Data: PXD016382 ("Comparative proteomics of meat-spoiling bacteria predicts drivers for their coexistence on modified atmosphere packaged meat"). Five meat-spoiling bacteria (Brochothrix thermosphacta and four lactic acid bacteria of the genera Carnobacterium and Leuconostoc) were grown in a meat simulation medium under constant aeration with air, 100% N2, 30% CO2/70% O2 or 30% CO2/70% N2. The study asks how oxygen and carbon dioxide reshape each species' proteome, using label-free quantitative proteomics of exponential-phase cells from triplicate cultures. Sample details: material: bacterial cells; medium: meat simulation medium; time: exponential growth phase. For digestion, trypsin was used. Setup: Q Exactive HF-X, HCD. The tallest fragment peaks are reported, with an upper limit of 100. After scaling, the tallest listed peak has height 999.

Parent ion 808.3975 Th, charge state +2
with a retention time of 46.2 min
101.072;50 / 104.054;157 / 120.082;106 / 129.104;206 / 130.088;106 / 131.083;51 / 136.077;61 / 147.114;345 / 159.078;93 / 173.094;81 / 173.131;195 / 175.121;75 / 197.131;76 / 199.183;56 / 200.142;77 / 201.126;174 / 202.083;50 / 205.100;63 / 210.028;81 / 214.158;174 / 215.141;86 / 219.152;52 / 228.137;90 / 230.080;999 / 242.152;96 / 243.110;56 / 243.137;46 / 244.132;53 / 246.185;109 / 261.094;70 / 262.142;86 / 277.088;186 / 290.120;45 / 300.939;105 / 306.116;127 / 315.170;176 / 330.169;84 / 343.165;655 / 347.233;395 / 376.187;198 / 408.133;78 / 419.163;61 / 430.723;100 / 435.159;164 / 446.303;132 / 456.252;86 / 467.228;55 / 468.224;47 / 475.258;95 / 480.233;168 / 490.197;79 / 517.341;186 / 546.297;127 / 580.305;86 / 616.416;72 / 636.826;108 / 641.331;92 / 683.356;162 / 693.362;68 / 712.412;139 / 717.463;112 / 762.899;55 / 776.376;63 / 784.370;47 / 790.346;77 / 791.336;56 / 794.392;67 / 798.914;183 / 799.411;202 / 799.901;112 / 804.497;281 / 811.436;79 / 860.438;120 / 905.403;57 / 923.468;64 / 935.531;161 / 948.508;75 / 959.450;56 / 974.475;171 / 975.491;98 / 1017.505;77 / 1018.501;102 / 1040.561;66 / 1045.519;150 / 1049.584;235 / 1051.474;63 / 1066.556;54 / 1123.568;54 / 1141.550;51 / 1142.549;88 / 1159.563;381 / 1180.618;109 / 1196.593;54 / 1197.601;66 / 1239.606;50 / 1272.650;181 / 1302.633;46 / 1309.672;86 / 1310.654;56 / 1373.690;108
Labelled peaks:
147.114 → y1 +K
262.142 → y2 +D
230.080 → b2 +DN
343.165 → b3 +I
456.252 → b4 +L
641.331 → b6 +NA
129.104 → y1-H2O
130.088 → y1-NH3
244.132 → y2-H2O
794.392 → y7-H2O
202.083 → a2
315.170 → a3
101.072 → immonium Q
136.077 → immonium Y
Rank 1: DNILNAYQHAVDDK
ID confidence: high
Mods: none
Calculated mass: 1614.7638 Da
Explained intensity: 25%
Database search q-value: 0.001
Observed mass: 1614.780 Da
Another precursor seems to contribute: SAM[Oxidation]EMNMSTVAVTVK (2+), giving b2 159.078, y2 246.185, b3 306.116, y3 347.233, b4 435.159, y4 446.303, y5 517.341, y7 717.463, y8 804.497, y9 935.531, y10 1049.584, y11 1180.618